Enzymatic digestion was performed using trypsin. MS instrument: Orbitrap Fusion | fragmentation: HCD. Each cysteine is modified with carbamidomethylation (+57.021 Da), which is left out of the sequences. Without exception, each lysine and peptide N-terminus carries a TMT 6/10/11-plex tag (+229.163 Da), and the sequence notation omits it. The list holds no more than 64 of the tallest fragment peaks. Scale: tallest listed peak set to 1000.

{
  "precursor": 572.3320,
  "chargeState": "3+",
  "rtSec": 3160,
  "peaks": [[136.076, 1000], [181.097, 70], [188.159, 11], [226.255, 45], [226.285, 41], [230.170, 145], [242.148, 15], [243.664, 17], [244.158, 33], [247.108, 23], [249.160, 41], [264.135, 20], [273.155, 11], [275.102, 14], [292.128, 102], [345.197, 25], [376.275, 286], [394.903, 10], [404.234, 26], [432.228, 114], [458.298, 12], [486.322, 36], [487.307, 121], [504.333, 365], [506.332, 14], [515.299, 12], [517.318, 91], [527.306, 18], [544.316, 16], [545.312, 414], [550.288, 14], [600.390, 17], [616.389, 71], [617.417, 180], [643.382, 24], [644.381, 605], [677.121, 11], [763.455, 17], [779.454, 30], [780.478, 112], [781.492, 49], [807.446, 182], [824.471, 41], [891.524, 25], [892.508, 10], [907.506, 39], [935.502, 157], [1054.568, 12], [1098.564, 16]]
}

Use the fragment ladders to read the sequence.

A neutral mass of 1713.974 Da follows from the precursor at m/z 572.3320 with charge 3+.

With water plus a proton (19.018) as the starting point, the y ladder from the C-terminus reads:
y1 376.275: +357.257 = K(+229.16)
y2 504.333: +128.058 = Q
y3 617.417: +113.084 = L/I
y4 780.478: +163.061 = Y
From the last y ion to the whole peptide (MH+): 934.50 = a gap, left open

We read the b series from the N-terminus, starting from a proton (1.007):
b1 345.197: +344.190 = D with the terminal +229.16
b2 432.228: +87.031 = S
b3 545.312: +113.084 = L/I
b4 644.381: +99.069 = V
b5 807.446: +163.065 = Y
b6 935.502: +128.056 = Q
b7 1098.564: +163.062 = Y
From the final b ion to the full peptide (MH+, water subtracted): 598.41 = a gap, left open

The peptide that matches is DSLVYQYLQK, with a calculated mass of 1713.971 Da. Note that the steps do not separate L from I.

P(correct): 0.99
Assignments: 376.28: y1, 504.33: y2, 617.42: y3, 780.48: y4, 345.20: b1, 432.23: b2, 545.31: b3, 644.38: b4, 807.45: b5, 935.50: b6, 1098.56: b7, 486.32: y2-H2O, 487.31: y2-NH3, 244.16: y2-NH3++, 600.39: y3-NH3, 763.46: y4-NH3, 1054.57: y6-NH3, 527.31: b3-H2O, 404.23: a2, 517.32: a3, 616.39: a4, 907.51: a6, 242.15: int. LQ, 264.14: int. YQ-CO, 292.13: int. YQ, 136.08: immonium Y, 230.17: intact tag